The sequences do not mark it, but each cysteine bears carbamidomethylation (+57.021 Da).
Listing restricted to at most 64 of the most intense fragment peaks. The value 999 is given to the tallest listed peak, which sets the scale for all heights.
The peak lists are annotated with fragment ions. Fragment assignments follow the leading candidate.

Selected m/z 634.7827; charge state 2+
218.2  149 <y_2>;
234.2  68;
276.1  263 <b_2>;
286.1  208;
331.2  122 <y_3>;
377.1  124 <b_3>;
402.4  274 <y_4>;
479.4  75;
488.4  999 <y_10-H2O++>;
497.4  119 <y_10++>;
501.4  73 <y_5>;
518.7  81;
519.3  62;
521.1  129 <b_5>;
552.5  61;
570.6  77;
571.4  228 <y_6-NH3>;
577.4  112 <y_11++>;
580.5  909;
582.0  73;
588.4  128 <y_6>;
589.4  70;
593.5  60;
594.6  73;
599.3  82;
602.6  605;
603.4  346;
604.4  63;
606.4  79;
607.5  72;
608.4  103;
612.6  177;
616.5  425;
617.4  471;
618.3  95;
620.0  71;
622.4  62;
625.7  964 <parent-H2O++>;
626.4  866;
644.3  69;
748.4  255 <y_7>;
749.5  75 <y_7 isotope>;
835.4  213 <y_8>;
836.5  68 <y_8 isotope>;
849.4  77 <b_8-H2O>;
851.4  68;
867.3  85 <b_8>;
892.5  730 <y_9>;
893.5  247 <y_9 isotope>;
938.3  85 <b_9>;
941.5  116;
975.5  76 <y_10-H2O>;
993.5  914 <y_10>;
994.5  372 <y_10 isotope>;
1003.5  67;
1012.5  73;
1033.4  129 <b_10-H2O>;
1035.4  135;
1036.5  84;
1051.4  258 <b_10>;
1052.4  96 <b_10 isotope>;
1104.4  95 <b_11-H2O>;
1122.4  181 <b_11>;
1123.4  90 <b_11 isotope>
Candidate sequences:
1. DCTGSCSVALAK - 0.99
Mods: only the fixed ones | Mass error: -2.2 ppm | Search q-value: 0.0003 | Residues whose order the peaks leave open: none

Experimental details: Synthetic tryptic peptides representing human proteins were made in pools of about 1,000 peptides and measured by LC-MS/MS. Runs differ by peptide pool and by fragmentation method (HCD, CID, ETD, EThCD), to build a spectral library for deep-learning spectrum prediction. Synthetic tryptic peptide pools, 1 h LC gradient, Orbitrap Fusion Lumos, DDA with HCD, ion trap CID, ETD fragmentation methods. Fragmentation mode: CID. Fragments were measured at unit resolution, so match them within 0.5 m/z. The sample consists of synthetic peptides.